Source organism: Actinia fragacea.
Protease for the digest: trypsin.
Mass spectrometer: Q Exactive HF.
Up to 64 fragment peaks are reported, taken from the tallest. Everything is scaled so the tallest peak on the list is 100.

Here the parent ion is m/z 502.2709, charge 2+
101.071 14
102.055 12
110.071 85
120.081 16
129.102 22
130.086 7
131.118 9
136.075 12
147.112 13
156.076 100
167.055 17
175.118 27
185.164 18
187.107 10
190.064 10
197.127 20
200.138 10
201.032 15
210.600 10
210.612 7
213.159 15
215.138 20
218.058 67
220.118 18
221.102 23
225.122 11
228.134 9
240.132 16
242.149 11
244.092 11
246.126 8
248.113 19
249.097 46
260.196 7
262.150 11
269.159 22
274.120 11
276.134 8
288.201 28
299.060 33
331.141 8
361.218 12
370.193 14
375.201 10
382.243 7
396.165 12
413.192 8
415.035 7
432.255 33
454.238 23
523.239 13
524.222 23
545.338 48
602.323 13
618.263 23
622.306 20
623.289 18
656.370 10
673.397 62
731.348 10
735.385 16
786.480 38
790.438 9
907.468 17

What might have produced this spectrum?
* GC(cam)IQLAVSR (0.99)

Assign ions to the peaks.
{"b2": 218.058, "y6": 673.397, "y5": 545.338, "y7": 786.480, "y4": 432.255, "y1": 175.118, "immonium Q": 101.071, "y3": 361.218, "y2": 262.150, "y6-NH3": 656.370, "a2": 190.064, "b3": 331.141}

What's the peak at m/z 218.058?
m/z 218.058: b2, the first 2 residues (GC), charge 1+.

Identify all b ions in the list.
b2 and b3.

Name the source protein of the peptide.
AP-2 complex subunit alpha (LOC116302853, A0A6P8IMR0, Actinia tenebrosa), residues 223 to 231.